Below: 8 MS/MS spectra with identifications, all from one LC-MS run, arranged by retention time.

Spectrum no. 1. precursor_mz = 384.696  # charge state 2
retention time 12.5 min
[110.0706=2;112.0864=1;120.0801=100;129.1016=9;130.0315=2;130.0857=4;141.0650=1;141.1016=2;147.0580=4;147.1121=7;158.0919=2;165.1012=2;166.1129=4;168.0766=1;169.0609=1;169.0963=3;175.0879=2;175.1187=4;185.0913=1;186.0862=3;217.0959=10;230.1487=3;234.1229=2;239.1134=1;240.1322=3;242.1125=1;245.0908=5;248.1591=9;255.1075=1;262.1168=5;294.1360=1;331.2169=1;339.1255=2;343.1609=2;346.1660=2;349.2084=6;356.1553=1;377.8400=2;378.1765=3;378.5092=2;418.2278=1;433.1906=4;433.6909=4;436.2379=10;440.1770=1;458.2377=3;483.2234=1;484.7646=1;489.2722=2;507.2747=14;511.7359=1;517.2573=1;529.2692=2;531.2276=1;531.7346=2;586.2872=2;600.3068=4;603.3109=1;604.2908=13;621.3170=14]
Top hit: FNASTTK
Certainty: 0.99
Formula: C33H53N9O12
Intensity explained: 69%
Cleavages seen: 6 of 6
Assigned peaks:
ion	m/z
imm(F)	120.0801
y1-H2O	129.1016
y1-NH3	130.0857
y1	147.1121
int NA-CO	158.0919
int NA	186.0862
y2-H2O	230.1487
a2	234.1229
b2-NH3	245.0908
y2	248.1591
b2	262.1168
y3	349.2084
y4-H2O	418.2278
y4	436.2379
y5	507.2747
y6-H2O	603.3109
y6-NH3	604.2908
y6	621.3170

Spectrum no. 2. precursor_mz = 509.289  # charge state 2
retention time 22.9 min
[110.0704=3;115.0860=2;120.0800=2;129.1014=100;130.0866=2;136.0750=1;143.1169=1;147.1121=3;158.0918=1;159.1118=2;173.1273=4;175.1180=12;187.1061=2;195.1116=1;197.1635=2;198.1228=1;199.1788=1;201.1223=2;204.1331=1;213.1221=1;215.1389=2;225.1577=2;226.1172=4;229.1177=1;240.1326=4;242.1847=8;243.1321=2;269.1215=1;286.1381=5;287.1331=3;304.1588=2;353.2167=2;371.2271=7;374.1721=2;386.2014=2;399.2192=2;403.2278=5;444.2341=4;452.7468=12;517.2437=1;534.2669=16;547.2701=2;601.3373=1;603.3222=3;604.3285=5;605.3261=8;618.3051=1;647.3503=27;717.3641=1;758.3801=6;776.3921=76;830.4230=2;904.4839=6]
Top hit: LKEIMVER
Certainty: 0.99
Formula: C44H80N12O13S
Intensity explained: 55%
Cleavages seen: 7 of 7
Assigned peaks:
ion	m/z
y1-NH3	158.0918
y1	175.1180
int VE-CO	201.1223
int EI-CO	215.1389
b2-NH3	225.1577
int VE	229.1177
b2	242.1847
int EI	243.1321
y2-NH3	287.1331
y2	304.1588
b3-H2O	353.2167
b3	371.2271
int EIM	374.1721
y3-NH3	386.2014
y3	403.2278
y7-NH3 2+	444.2341
y7 2+	452.7468
y4-NH3	517.2437
y4	534.2669
y5	647.3503
y6-H2O	758.3801
y6	776.3921
y7	904.4839

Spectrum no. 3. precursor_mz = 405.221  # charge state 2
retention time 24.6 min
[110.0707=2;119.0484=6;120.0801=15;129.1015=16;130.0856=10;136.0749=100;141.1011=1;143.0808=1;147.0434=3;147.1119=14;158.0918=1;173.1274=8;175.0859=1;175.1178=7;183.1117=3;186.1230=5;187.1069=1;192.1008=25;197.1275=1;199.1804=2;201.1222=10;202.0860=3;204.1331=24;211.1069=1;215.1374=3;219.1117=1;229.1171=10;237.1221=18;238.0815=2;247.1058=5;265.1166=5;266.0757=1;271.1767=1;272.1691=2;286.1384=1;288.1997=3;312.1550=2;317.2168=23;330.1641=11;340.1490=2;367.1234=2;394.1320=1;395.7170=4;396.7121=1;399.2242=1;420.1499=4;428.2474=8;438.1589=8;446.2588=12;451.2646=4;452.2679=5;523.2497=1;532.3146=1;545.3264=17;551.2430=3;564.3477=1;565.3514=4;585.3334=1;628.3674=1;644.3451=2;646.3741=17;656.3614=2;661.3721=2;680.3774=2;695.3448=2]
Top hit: YTVEIGK
Certainty: 0.99
Formula: C37H60N8O12
Intensity explained: 71%
Cleavages seen: 6 of 6
Assigned peaks:
ion	m/z
y1-H2O	129.1015
y1-NH3	130.0856
imm(Y)	136.0749
y1	147.1119
int TV-CO	173.1274
int TV-H2O	183.1117
y2-H2O	186.1230
y2-NH3	187.1069
int TV	201.1222
y2	204.1331
int VE-H2O	211.1069
int VE	229.1171
a2	237.1221
b2-H2O	247.1058
b2	265.1166
int TVE-H2O	312.1550
y3	317.2168
int TVE	330.1641
precursor-NH3 2+	396.7121
int VEIG	399.2242
y4-H2O	428.2474
y4	446.2588
y5	545.3264
y6-H2O	628.3674
y6	646.3741

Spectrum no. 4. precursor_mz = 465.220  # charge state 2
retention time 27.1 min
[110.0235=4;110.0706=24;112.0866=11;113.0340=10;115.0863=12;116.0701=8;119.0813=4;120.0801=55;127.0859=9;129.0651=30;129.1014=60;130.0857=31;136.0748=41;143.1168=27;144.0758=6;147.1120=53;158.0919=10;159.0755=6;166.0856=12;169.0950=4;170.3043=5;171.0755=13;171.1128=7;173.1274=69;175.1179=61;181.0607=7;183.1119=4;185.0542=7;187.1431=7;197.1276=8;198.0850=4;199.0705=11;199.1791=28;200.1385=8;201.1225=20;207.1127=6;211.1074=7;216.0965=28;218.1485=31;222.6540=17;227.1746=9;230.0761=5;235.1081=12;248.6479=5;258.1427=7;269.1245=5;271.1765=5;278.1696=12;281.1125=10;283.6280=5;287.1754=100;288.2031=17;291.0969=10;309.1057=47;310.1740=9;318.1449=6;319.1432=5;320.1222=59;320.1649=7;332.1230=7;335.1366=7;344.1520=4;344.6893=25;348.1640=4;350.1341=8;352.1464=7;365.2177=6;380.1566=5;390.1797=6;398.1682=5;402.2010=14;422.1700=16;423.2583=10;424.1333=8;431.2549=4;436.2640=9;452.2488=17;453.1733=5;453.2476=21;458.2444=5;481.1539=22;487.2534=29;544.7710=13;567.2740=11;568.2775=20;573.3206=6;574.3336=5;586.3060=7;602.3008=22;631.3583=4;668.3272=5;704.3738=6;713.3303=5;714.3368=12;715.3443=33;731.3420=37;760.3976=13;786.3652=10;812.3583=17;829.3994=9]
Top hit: TNFDSFAK
Certainty: 0.99
Formula: C42H60N10O14
Intensity explained: 22%
Cleavages seen: 6 of 7
Assigned peaks:
ion	m/z
imm(F)	120.0801
y1-H2O	129.1014
y1-NH3	130.0857
y1	147.1120
b2-H2O	198.0850
b2-NH3	199.0705
y2-H2O	200.1385
y2-NH3	201.1225
b2	216.0965
y2	218.1485
y3	365.2177
y4	452.2488
y5	567.2740
y6	714.3368

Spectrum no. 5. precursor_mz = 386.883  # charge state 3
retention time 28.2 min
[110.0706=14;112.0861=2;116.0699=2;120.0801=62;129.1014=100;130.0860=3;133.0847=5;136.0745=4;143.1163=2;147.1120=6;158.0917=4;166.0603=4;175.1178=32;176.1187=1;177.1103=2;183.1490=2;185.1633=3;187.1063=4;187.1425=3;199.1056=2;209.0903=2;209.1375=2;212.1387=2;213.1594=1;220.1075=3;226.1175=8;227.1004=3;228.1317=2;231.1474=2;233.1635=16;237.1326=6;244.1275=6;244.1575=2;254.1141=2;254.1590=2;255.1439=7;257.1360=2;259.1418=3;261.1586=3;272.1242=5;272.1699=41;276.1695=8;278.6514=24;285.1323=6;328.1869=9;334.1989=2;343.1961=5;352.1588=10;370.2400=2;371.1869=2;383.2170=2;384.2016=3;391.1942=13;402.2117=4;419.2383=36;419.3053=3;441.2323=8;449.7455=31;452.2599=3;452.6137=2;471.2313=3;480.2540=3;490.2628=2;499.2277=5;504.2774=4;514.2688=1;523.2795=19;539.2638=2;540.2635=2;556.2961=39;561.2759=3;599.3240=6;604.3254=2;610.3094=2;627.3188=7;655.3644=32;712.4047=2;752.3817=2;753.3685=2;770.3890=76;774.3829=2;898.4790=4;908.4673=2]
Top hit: IFKDVHFPR
Certainty: 0.99
Formula: C56H83N15O12
Intensity explained: 71%
Cleavages seen: 8 of 8
Assigned peaks:
ion	m/z
imm(H)	110.0706
imm(R-NH3)	112.0861
imm(F)	120.0801
y1-NH3	158.0917
y1	175.1178
int VH-CO	209.1375
a2	233.1635
int VH	237.1326
b4-NH3 2+	244.1275
y2-H2O	254.1590
y2-NH3	255.1439
int HF-CO	257.1360
b2	261.1586
y2	272.1699
int FK	276.1695
y4 2+	278.6514
int HF	285.1323
y5 2+	328.1869
int KDV	343.1961
int DVH	352.1588
int VHF	384.2016
int FKD	391.1942
y3-NH3	402.2117
y3	419.2383
y7-NH3 2+	441.2323
y7 2+	449.7455
int KDVH	480.2540
int FKDV	490.2628
int DVHF	499.2277
b4	504.2774
y8-H2O 2+	514.2688
y8 2+	523.2795
y4-NH3	539.2638
y4	556.2961
y5	655.3644
y6-H2O	752.3817
y6-NH3	753.3685
y6	770.3890
y7	898.4790

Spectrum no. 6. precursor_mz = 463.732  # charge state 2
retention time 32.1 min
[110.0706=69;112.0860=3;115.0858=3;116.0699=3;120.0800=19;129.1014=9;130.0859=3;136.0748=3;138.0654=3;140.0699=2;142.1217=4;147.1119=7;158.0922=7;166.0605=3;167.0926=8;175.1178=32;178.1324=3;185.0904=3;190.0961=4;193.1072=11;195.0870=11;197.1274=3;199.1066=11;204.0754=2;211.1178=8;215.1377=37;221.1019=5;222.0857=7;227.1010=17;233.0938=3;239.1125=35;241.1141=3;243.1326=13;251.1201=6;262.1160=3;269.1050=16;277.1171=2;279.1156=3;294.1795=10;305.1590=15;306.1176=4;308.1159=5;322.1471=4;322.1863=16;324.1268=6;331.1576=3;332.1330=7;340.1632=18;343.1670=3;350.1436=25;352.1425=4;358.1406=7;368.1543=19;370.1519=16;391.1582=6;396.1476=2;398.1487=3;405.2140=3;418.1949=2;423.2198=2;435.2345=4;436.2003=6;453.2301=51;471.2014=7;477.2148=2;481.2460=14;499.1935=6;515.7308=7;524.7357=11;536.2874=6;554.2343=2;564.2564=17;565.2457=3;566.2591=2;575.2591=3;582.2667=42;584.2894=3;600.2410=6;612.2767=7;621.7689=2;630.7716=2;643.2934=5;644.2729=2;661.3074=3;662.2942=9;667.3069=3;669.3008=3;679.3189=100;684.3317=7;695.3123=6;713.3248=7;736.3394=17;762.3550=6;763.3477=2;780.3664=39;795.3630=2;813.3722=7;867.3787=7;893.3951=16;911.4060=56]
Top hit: LENFEFK
Certainty: 0.90
Formula: C44H63N9O13
Intensity explained: 11%
Cleavages seen: 5 of 6
Assigned peaks:
ion	m/z
imm(F)	120.0800
y1-H2O	129.1014
y1-NH3	130.0859
y1	147.1119
a2	215.1377
b2	243.1326
y2	294.1795
y3-H2O	405.2140
y3	423.2198
y5-NH3	667.3069
y5	684.3317
y6-H2O	795.3630
y6	813.3722
Further peaks fit a co-eluting peptide: LETHMTPEMFR/3 at m/z 464.55, with y1 175.1178, y2 322.1863, y4 582.2667, b5 612.2767, y5 679.3189, b6 713.3248, y6 780.3664, y7 911.4060

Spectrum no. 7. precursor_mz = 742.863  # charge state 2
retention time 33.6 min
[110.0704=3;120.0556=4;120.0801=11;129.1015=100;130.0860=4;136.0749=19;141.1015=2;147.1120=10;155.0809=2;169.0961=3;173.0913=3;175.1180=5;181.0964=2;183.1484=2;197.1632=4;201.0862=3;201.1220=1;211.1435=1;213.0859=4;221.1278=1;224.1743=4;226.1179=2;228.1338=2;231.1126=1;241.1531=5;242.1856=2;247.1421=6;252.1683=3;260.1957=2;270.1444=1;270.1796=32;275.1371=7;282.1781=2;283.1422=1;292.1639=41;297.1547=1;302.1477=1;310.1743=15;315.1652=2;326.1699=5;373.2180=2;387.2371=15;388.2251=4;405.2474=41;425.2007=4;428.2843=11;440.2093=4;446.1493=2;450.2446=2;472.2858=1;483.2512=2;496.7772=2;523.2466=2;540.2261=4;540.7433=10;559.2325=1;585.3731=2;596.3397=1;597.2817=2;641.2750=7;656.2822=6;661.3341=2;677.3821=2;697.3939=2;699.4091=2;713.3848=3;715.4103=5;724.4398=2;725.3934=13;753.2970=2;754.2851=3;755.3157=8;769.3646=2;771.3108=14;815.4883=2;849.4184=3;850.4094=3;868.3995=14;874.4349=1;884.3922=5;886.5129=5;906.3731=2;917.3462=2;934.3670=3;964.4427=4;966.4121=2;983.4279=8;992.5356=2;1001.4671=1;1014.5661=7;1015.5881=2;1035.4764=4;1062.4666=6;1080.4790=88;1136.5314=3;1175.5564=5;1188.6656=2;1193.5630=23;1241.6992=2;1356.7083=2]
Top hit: YKLPDLNTDDYK
Certainty: 0.99
Formula: C67H101N15O23
Intensity explained: 66%
Cleavages seen: 11 of 11
Assigned peaks:
ion	m/z
y1-H2O	129.1015
y1-NH3	130.0860
imm(Y)	136.0749
y1	147.1120
int LP-CO	183.1484
int LP	211.1435
int PD	213.0859
int LN	228.1338
int KL	242.1856
b2-NH3	275.1371
b2	292.1639
y2	310.1743
int LPD	326.1699
b3-H2O	387.2371
b3-NH3	388.2251
b3	405.2474
y3	425.2007
int PDLN	440.2093
int NTDD	446.1493
y4	540.2261
y9 2+	540.7433
y10 2+	597.2817
y5	641.2750
int PDLNTD	656.2822
y11 2+	661.3341
b6-NH3	713.3848
y6	755.3157
y7	868.3995
y8	983.4279
y9-H2O	1062.4666
y9	1080.4790
b10	1175.5564
y10	1193.5630

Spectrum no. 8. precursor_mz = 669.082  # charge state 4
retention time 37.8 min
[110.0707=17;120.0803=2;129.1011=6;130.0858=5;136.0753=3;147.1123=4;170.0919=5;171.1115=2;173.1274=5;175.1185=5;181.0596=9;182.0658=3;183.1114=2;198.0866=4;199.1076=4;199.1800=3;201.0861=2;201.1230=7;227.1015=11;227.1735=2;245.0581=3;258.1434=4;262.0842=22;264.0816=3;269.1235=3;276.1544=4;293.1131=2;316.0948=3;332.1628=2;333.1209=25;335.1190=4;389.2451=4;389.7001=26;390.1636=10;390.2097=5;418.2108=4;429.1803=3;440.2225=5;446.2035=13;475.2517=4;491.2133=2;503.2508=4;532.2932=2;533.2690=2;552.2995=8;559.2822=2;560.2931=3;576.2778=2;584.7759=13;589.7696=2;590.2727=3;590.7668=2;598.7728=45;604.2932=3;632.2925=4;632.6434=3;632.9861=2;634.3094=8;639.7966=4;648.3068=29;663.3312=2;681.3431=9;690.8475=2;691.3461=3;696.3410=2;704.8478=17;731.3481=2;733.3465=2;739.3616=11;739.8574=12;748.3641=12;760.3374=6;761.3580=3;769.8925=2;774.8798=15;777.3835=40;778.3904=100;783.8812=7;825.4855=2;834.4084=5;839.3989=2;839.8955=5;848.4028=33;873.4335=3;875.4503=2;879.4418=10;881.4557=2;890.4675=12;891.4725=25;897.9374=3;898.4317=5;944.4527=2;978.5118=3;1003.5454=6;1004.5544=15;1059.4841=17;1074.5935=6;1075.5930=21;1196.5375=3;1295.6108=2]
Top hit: NPYRNDIADHVISAEVTPEYIEK
Certainty: 0.99
Formula: C118H181N31O40
Intensity explained: 61%
Cleavages seen: 15 of 22
Assigned peaks:
ion	m/z
imm(H)	110.0707
y1-H2O	129.1011
y1-NH3	130.0858
imm(Y)	136.0753
y1	147.1123
int TP-CO	171.1115
int IS-CO	173.1274
int IS-H2O	183.1114
int TP	199.1076
int AE	201.0861
int IS	201.1230
int PE	227.1015
y2-H2O	258.1434
y2	276.1544
int EY	293.1131
y6 2+	389.7001
int PEY	390.1636
y7 2+	440.2225
int TPEY	491.2133
int PEYI	503.2508
y4	552.2995
b10-H2O 2+	589.7696
b10 2+	598.7728
int PEYIE	632.2925
b17 3+	632.6434
b11-NH3 2+	639.7966
b11 2+	648.3068
y5-H2O	663.3312
y5	681.3431
b12-NH3 2+	696.3410
b12 2+	704.8478
b13-H2O 2+	739.3616
b13-NH3 2+	739.8574
b13 2+	748.3641
b6	760.3374
b14-H2O 2+	774.8798
y6	778.3904
b14 2+	783.8812
b15-H2O 2+	839.3989
b15-NH3 2+	839.8955
b15 2+	848.4028
y7	879.4418
b16 2+	897.9374
b16 2+ M+1	898.4317
b8	944.4527
y8	978.5118
b9	1059.4841
b10	1196.5375
b11	1295.6108
Further peaks fit a co-eluting peptide: NM[+15.9949]ALLPFTQER/2 at m/z 668.34, with y1 175.1185, b2 262.0842, b3 333.1209, b4 446.2035, y4 533.2690, y6 777.3835, y7 890.4675, y8 1003.5454, y9 1074.5935

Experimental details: The protein sample was treated with trypsin for digestion. Tandem mass spectra were obtained on Orbitrap Exploris 480 by means of HCD fragmentation.